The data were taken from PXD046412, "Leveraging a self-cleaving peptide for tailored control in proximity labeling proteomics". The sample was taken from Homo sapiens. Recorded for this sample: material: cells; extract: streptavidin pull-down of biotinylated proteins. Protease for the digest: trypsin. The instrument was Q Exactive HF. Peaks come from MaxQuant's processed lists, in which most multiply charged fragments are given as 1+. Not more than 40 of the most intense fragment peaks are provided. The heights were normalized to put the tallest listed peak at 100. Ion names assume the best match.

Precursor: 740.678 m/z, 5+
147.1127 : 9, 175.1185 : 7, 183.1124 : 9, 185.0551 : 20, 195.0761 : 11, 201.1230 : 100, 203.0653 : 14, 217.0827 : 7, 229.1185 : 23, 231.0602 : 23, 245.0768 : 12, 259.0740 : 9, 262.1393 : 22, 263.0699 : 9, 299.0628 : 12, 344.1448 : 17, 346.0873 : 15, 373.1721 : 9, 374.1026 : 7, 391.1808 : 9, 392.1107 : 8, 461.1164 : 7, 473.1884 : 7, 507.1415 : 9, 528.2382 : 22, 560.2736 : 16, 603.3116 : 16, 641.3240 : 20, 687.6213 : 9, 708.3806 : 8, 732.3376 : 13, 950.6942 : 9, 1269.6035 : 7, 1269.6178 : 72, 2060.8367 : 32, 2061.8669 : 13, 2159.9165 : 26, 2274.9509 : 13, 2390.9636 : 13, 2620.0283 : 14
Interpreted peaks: 147.11 -> y(1)+ | 262.14 -> y(2)+ | 391.18 -> y(3)+ | 528.24 -> y(4)+ | 641.32 -> y(5)+ | 1269.62 -> y(11)+ | 2060.84 -> y(18)+ | 687.62 -> y(18)+++ | 2159.92 -> y(19)+ | 2274.95 -> y(20)+ | 2620.03 -> y(23)+ | 950.69 -> y(25)+++ | 229.12 -> b(2)+ | 344.14 -> b(3)+ | 473.19 -> b(4)+ | 373.17 -> y(3)-H2O+ | 201.12 -> a(2)+ | 203.07 -> internal DD-CO | 217.08 -> internal DE-CO | 231.06 -> internal DD | 245.08 -> internal DE | 263.07 -> internal M[Oxidation]D | 346.09 -> internal DDD | 374.10 -> internal DEM[Oxidation]-H2O | 392.11 -> internal DEM[Oxidation] | 461.12 -> internal DDDD | 507.14 -> internal DEM[Oxidation]D
Call: DLDEM[Oxidation]DDDDDDDDVGDHDDDHPGM[Oxidation]EVVLHEDK (90%)
Intensity explained: 77% | Bond coverage: 14 of 31 | Protein: 116 kDa U5 small nuclear ribonucleoprotein component (EFTUD2, Q15029) | Position in protein: 32-63 | Observed mass: 3698.354 Da | Residues whose order the peaks leave open: D1-L2, M5-D7, G15-H21, P22-V27